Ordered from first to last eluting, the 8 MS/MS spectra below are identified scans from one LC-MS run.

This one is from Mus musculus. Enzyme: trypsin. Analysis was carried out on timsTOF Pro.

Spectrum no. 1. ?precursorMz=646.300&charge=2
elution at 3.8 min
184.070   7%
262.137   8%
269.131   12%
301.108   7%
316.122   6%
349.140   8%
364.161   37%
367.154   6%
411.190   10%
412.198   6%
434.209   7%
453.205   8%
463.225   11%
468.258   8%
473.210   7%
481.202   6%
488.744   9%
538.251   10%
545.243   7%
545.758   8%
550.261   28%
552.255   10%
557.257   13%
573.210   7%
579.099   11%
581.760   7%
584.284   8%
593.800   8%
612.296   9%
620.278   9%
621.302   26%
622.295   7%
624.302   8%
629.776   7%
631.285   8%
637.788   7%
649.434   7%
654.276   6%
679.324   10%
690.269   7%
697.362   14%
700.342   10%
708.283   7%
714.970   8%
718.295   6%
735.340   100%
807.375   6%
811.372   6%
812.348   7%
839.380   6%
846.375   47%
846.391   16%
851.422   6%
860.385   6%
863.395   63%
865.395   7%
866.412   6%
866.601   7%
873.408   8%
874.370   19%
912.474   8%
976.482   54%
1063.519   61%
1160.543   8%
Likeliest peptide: NNSLQNASVGC(+57.02)K [very strong]
Annotated peaks: 735.340: y7, 863.395: y8, 1063.519: y10, 976.482: y9, 846.375: y8-NH3, 364.161: y3, 550.261: y5, 621.302: y6, 557.257: b5, 463.225: y4, 411.190: b4-H2O, 488.744: y9^2, 1160.543: y11-NH3, 637.788: precursor-NH3^2, 812.348: b8-NH3, 316.122: b3, 654.276: b6-NH3, 811.372: b8-H2O

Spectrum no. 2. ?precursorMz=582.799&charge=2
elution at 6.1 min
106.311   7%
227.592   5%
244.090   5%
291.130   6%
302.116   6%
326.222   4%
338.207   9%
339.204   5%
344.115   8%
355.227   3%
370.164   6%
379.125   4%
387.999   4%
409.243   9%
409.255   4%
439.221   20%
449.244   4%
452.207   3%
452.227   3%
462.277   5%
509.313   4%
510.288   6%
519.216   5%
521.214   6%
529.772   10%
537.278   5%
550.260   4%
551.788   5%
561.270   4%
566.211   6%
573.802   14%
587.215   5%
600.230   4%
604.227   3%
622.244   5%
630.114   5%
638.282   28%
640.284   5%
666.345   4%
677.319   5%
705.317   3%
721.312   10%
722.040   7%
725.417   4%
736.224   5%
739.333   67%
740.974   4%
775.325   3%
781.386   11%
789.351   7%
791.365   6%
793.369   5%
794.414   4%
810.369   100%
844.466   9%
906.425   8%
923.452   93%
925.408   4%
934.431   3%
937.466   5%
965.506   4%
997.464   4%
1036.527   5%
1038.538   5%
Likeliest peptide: QILATGENYR [very strong]
Annotated peaks: 810.369: y7, 923.452: y8, 739.333: y6, 638.282: y5, 573.802: precursor-H2O^2, 721.312: y6-H2O, 338.207: b3-NH3, 409.243: b4-NH3, 906.425: y8-NH3, 510.288: b5-NH3, 370.164: y6^2, 244.090: internal EN, 1036.527: y9, 509.313: b5-H2O, 452.227: y3, 355.227: b3

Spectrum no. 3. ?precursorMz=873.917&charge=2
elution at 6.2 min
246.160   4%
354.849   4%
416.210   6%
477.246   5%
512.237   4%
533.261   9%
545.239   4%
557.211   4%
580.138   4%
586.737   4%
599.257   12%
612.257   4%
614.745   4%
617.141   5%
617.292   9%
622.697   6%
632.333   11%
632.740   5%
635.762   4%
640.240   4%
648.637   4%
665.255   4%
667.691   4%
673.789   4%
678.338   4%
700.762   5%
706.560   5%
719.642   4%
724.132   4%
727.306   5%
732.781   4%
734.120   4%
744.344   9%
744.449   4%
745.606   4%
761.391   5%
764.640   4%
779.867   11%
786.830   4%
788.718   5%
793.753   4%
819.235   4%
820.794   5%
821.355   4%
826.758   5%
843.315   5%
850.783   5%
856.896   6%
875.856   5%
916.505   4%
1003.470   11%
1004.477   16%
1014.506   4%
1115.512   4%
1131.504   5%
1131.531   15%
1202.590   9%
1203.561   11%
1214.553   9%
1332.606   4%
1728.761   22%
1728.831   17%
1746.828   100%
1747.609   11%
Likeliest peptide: TSNLEAQENQVSEAAR [very strong]
Annotated peaks: 1131.531: y10, 599.257: b6-NH3, 632.333: y6, 1003.470: y9, 779.867: y14^2, 744.344: b7, 1214.553: b11, 533.261: y5, 416.210: b4

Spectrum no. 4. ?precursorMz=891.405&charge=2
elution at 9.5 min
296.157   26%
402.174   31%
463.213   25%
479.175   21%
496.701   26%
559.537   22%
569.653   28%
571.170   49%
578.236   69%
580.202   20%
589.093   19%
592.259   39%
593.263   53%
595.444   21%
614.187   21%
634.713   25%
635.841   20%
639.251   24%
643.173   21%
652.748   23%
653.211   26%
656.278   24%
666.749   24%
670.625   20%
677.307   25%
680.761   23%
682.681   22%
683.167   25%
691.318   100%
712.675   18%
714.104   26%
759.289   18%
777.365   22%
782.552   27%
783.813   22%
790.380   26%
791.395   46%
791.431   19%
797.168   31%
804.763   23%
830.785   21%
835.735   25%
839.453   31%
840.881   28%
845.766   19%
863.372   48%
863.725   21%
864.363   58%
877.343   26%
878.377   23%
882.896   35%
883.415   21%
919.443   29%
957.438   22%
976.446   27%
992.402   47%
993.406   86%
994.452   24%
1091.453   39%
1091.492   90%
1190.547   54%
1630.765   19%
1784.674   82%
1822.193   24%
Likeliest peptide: IDAYEVVEGSNDEVDK [strong]
Annotated peaks: 691.318: b6, 1091.492: y10, 1190.547: y11, 863.372: y8, 992.402: y9, 592.259: b5, 882.896: precursor-NH3^2, 919.443: b8, 976.446: b9, 463.213: b4, 777.365: y14^2, 479.175: internal DAYE

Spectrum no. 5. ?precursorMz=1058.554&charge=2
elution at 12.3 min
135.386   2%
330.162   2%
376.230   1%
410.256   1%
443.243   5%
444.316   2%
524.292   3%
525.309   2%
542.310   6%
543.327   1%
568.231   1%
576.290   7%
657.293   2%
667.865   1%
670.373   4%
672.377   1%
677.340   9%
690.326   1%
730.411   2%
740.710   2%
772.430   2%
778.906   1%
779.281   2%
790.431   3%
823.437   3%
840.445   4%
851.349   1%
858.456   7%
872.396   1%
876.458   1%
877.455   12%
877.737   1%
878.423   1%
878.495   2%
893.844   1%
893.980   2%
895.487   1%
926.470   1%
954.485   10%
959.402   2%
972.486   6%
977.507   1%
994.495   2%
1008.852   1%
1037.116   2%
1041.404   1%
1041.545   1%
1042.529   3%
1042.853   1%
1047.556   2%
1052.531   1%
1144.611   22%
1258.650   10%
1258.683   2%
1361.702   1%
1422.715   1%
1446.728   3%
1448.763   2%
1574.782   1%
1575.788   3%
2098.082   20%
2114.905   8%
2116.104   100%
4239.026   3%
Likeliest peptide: SIELVQSTNPGLSITEATQK [very strong]
Annotated peaks: 2116.104: precursor, 1144.611: y11, 877.455: y8, 1258.650: y12, 954.485: b9-H2O, 677.340: y6, 858.456: b8, 576.290: y5, 542.310: b5, 972.486: b9, 443.243: b4, 670.373: b6, 840.445: b8-H2O, 790.431: y7, 524.292: y10^2, 1446.728: y14, 330.162: b3, 893.980: y17^2, 1047.556: y10, 1574.782: y15, 1052.531: b10-NH3, 778.906: y15-H2O^2, 1422.715: b14-NH3

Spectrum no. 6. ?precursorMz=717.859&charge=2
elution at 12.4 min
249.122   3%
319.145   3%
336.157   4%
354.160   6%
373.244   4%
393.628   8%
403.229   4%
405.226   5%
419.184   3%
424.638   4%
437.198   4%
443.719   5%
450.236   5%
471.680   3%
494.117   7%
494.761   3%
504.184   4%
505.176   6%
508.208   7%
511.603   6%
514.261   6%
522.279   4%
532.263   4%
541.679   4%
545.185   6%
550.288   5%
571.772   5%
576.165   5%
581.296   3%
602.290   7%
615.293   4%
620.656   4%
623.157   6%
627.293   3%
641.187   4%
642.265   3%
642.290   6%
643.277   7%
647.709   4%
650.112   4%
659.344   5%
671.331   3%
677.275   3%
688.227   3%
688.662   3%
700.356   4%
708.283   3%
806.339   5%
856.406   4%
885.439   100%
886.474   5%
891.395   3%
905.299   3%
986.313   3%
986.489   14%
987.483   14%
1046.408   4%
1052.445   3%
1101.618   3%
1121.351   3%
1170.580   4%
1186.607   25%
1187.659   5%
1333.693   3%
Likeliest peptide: TFSLTPEASWAPK [very strong]
Annotated peaks: 885.439: y8, 1186.607: y11, 987.483: y9 iso1, 986.489: y9, 642.290: internal PEASWA, 659.344: y6, 550.288: b5, 336.157: b3, 1333.693: y12, 249.122: b2

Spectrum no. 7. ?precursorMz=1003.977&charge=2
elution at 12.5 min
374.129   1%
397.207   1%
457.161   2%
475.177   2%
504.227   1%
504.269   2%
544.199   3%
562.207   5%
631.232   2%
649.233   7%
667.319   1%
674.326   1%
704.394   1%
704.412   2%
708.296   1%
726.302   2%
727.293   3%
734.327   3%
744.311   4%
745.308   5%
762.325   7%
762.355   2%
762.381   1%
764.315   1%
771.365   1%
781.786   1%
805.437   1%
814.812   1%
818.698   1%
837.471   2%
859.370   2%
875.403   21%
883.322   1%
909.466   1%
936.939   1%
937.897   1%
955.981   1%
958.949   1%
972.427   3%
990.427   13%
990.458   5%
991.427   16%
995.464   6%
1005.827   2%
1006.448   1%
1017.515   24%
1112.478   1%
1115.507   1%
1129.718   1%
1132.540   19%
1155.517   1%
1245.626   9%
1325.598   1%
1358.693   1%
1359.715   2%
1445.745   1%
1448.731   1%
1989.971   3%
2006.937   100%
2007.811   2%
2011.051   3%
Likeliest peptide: EEVTGM(+15.99)VLQELTEEDLR [strong]
Annotated peaks: 2006.937: precursor, 875.403: b8, 1132.540: b10, 1245.626: b11, 762.325: b7, 995.464: precursor-NH3^2, 744.311: b7-H2O, 734.327: a7, 762.355: y6, 1115.507: b10-NH3

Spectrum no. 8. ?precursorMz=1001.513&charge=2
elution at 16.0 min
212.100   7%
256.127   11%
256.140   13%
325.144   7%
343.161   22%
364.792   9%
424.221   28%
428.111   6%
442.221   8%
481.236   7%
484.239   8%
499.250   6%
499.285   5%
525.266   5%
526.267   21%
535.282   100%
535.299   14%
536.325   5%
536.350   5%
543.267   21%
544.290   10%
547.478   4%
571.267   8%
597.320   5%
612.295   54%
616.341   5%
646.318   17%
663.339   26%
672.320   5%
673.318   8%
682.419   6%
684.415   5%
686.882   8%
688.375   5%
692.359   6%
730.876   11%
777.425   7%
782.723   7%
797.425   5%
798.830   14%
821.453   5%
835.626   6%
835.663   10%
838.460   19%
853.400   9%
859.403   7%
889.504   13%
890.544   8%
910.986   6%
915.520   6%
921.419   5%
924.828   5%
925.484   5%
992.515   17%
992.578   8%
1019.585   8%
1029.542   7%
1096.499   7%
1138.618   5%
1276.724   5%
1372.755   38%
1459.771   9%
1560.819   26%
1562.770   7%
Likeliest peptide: (+42.01)-AAASVTSPGSLELLQPGFSK [strong]
Annotated peaks: 535.282: y5, 612.295: b7-H2O, 1372.755: y13, 424.221: b5-H2O, 1560.819: y15, 663.339: y6, 343.161: b4, 543.267: b6, 992.515: precursor-H2O^2, 646.318: y6-NH3, 889.504: y8, 256.127: b3, 853.400: b10-H2O, 1459.771: y14, 686.882: y13^2, 484.239: internal PGSLE, 442.221: b5, 325.144: b4-H2O, 525.266: b6-H2O, 821.453: y16-H2O^2, 597.320: internal PGSLEL